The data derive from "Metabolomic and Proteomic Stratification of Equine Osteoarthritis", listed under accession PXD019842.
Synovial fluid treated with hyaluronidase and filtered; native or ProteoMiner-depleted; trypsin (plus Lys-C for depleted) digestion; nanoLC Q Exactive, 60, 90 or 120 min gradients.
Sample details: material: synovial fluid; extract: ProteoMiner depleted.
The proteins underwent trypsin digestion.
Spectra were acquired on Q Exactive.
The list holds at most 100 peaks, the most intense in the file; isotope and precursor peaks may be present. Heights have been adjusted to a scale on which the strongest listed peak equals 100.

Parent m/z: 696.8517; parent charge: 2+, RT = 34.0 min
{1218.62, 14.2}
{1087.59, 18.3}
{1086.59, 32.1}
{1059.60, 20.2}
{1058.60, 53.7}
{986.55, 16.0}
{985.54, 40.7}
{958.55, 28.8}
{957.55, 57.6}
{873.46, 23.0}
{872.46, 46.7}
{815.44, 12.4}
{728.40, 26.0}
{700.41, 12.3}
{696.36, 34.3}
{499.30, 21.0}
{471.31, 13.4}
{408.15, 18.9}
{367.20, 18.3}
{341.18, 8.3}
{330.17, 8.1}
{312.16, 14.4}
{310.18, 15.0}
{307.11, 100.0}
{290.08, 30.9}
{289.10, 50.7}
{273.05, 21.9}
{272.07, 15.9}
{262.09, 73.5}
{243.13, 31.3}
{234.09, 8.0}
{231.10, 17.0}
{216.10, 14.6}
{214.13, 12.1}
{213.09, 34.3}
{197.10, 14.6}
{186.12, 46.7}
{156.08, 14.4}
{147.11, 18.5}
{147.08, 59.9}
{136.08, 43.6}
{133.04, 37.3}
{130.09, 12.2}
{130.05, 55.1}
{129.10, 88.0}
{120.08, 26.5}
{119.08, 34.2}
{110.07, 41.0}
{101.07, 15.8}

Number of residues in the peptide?
Its length is 13 residues.

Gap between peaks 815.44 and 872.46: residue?
Spacing 57.02 -> glycine (G), residue mass 57.02.

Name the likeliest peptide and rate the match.
GRVSVTQSGLTC(cam)Q
Estimated probability: 0.99

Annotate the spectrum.
y(2): 307.11
y(1): 147.08
a(10): 957.55
y(1)-NH3: 130.05
a(11): 1058.60
y(2)-H2O: 289.10
b(9): 872.46
b(10): 985.54
imm C(cam): 133.04
b(11): 1086.59
y(2)-NH3: 290.08
a(10) 13C: 958.55
b(7): 728.40
b(9) 13C: 873.46
b(5): 499.30
a(11) 13C: 1059.60
y(3): 408.15
b(11) 13C: 1087.59
b(10) 13C: 986.55
imm Q: 101.07
b(2)-NH3: 197.10
a(5): 471.31
b(8): 815.44
a(7): 700.41
b(2): 214.13

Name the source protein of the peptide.
Plasminogen (PLG, A0A9L0SQ87), residues 352 to 364.

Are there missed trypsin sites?
Total missed: 1 (after R2).

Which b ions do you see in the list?
b2, b5, b7, b8, b9, b10 and b11.